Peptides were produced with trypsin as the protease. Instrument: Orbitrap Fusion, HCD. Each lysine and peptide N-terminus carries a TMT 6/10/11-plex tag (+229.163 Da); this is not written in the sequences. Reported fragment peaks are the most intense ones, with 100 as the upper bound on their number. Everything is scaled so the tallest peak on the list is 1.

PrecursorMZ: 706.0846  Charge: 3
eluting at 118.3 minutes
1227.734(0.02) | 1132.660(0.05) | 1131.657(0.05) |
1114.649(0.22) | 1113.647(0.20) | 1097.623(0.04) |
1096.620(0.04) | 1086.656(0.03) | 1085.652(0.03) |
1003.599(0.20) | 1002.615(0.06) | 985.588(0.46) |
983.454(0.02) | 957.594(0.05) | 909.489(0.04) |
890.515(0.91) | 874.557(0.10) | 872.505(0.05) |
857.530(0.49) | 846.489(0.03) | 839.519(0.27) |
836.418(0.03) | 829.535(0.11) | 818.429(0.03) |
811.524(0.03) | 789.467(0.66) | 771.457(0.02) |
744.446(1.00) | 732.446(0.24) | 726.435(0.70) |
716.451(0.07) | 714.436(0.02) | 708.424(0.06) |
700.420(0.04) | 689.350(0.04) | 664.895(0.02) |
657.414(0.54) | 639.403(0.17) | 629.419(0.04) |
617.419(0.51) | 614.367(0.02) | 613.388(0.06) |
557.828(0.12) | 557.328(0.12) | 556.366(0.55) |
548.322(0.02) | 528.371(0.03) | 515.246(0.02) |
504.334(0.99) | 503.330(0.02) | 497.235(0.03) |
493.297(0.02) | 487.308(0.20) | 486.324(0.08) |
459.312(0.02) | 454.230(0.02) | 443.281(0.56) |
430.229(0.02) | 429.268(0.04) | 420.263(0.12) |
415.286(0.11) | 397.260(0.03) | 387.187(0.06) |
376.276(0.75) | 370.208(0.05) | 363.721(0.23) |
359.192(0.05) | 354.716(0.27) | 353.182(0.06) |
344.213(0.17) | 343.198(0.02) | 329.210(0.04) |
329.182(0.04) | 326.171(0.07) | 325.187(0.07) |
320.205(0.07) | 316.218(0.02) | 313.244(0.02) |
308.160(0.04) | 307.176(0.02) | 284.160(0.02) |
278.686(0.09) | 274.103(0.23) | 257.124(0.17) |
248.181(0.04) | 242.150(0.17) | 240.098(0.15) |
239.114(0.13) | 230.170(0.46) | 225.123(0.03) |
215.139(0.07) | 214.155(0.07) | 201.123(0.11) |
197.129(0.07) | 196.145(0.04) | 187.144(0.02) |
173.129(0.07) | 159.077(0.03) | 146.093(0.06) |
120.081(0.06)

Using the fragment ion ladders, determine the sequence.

Charge 3+ and m/z 706.0846 put the neutral mass of the precursor at 2115.232 Da.

y ladder as read from the C-terminus, with water plus a proton (19.018) as the base:
y1 376.276: +357.258 = K(+229.16)
y2 504.334: +128.058 = Q
y3 617.419: +113.085 = L/I
y4 732.446: +115.027 = D
y5 789.467: +57.021 = G
y6 890.515: +101.048 = T
y7 1003.599: +113.084 = L/I
y8 1131.657: +128.058 = Q
From the final y ion to the whole peptide (MH+): 984.58 = a gap, not read here

Reading from the N-terminal end, the b series starts at a proton (1.007):
b1 344.213: +343.206 = N with the terminal +229.16
b2 443.281: +99.068 = V
b3 556.366: +113.085 = L/I
b4 657.414: +101.048 = T
b5 744.446: +87.032 = S
b6 857.530: +113.084 = L/I
b7 985.588: +128.058 = Q
b8 1113.647: +128.059 = Q

Match = NVLTSLQQITGDIQK, mass (calc.) = 2115.231 Da. The mass differences alone cannot distinguish L from I.

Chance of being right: 99%
Fragment annotation:
internal TG	159.08
internal SL-CO	173.13
internal LT-CO	187.14
internal LT-H2O	197.13
internal SL	201.12
internal LQ-CO	214.16
internal LT	215.14
whole tag	230.17
internal LQ	242.15
internal QQ	257.12
internal TGD	274.10
a1	316.22
internal QIT-H2O	325.19
internal SLQ	329.18
internal QIT	343.20
b1	344.21
internal LQQ	370.21
y1	376.28
internal ITGD	387.19
a2	415.29
internal TSLQ	430.23
b2	443.28
y2-H2O	486.32
y2-NH3	487.31
y7-H2O++	493.30
y2	504.33
a3	528.37
b3	556.37
y8-H2O++	557.33
y8-H2O++ iso1	557.83
y3	617.42
a4	629.42
b4-H2O	639.40
b4	657.41
y4-H2O	714.44
a5	716.45
b5-H2O	726.44
y4	732.45
b5	744.45
y5-H2O	771.46
y5	789.47
a6	829.54
b6-H2O	839.52
b6	857.53
y6-H2O	872.51
y6	890.52
a7	957.59
b7	985.59
y7	1003.60
a8	1085.65
a8 iso1	1086.66
b8-NH3	1096.62
b8-NH3 iso1	1097.62
b8	1113.65
b8 iso1	1114.65
y8	1131.66
y8 iso1	1132.66